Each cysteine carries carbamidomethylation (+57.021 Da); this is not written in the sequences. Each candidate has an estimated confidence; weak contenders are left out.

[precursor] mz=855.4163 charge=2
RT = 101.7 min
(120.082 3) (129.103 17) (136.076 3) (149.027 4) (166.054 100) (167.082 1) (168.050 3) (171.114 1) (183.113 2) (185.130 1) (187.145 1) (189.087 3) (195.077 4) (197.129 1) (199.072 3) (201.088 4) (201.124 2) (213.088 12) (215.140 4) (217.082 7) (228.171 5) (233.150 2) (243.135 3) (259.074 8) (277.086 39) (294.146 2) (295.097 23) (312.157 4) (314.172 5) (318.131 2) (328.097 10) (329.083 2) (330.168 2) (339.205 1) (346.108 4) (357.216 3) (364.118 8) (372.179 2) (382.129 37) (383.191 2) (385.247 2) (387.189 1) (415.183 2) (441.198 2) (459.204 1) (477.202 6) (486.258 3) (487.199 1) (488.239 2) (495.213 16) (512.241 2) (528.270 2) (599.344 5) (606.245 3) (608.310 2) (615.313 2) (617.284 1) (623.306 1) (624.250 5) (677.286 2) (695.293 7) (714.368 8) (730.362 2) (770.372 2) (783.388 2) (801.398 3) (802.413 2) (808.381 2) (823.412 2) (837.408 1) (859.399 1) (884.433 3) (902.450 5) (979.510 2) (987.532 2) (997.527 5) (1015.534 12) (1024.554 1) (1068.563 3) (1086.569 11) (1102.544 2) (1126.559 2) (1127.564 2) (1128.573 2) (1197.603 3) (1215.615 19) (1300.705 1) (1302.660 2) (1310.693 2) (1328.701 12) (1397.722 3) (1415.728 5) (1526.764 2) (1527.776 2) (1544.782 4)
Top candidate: VKEELDSTLAELSEM[Oxidation] (98%)
Formula: C71H120N16O30S
Mass error: +6.0 ppm
Matched intensity: 77%
Cleavages seen: 13 of 14
Protein match: Tropomyosin (NEMVEDRAFT_v1g237239, Q6S5G5)
Location: 228-242
Protein's organism: Nematostella vectensis
Peak identities: y_1 (166.054); y_2-H2O (277.086); y_3 (382.129); y_2 (295.097); b_11 (1215.615); y_4 (495.213); b_12 (1328.701); b_9 (1015.534); b_10 (1086.569); b_6 (714.368); y_3-H2O (364.118); y_6 (695.293); int. SE (217.082); y_4-H2O (477.202); b_8 (902.450); b_13 (1415.728); b_2 (228.171); b_5 (599.344); b_9-H2O (997.527); int. LAE (314.172); int. ELS-H2O (312.157); int. TL (215.140); b_14 (1544.782); int. AE (201.088); b_7 (801.398); int. SE-H2O (199.072); b_10-H2O (1068.563); b_4 (486.258); b_11-H2O (1197.603); y_5-H2O (606.245); b_13-H2O (1397.722); b_8-H2O (884.433); int. EL (243.135); b_3 (357.216); int. ST (189.087); int. ELS (330.168); y_6-H2O (677.286); int. LS (201.124); b_12-H2O (1310.693); b_7-H2O (783.388); y_7 (808.381); y_3-CH4SO (318.131); int. LS-H2O (183.113); parent-CH4SO++ (823.412); b_14-H2O isotope (1527.776); b_11++ (608.310); int. EEL (372.179); b_14-H2O (1526.764); int. KEE (387.189); a_12 (1300.705); b_3-H2O (339.205); int. LA (185.130); int. TL-H2O (197.129); int. TL-CO (187.145)

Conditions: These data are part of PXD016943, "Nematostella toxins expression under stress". Sample source (organism): Nematostella vectensis. The sample: material: whole polyps (3 females pooled); strain: North Carolina population; treatment: control (20 °C, normal conditions). The proteins underwent trypsin digestion. Instrument: Q Exactive, HCD.